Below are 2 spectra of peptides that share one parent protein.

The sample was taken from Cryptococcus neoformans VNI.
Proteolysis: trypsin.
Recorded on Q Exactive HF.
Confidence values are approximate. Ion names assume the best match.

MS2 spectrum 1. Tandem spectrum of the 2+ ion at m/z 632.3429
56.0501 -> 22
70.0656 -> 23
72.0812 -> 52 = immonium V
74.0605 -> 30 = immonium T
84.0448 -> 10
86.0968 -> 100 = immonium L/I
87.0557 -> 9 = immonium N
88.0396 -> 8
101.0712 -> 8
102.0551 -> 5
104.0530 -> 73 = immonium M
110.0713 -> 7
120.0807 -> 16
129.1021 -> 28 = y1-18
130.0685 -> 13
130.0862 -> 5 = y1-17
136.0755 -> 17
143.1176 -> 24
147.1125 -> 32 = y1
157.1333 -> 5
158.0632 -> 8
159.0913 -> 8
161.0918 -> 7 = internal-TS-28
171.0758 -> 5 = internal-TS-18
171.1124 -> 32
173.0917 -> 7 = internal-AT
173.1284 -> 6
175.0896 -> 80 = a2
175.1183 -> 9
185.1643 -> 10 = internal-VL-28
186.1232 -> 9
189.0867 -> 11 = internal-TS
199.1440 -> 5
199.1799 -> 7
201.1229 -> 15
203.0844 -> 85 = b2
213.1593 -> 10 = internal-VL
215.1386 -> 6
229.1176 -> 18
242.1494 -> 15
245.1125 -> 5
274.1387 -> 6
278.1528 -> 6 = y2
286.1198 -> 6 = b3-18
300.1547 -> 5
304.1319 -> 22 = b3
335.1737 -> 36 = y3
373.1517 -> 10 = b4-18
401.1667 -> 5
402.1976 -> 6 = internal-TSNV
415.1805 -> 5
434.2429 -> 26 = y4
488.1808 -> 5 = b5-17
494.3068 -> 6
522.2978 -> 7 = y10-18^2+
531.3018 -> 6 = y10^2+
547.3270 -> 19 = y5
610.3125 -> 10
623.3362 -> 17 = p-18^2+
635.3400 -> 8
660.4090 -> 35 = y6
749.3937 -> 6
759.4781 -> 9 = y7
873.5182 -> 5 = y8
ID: MATSNVLIVGMK [99%]

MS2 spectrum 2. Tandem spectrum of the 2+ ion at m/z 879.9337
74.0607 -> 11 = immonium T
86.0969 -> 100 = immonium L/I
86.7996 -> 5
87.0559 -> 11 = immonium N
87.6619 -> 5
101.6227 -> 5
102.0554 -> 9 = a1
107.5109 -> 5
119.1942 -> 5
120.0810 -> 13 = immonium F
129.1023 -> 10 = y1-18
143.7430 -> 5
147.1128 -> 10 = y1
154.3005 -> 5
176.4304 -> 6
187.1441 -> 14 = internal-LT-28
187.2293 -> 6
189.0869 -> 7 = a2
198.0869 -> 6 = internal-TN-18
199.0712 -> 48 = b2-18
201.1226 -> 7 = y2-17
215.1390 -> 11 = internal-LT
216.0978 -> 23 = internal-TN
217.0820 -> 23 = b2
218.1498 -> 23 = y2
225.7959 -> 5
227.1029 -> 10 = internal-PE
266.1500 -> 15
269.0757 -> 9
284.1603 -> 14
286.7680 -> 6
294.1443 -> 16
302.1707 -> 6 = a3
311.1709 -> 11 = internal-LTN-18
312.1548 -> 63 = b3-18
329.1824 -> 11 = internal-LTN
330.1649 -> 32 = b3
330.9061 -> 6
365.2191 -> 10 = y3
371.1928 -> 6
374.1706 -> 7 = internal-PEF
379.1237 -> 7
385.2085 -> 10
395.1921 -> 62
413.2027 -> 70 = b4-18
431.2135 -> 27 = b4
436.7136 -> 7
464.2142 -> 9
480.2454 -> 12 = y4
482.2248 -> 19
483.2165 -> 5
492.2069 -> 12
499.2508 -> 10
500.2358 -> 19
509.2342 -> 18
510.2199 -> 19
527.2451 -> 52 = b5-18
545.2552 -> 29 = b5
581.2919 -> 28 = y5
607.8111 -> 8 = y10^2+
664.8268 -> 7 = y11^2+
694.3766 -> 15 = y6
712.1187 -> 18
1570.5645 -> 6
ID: ESLTNPEFFITDFAK [99%]

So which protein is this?
Ubiquitin-activating enzyme E1 1 (CNAG_00136, J9VE11).

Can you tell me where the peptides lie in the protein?
MATSNVLIVGMK (36-47), ESLTNPEFFITDFAK (276-290).

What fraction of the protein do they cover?
That is 27 of 1015 residues, so 3%.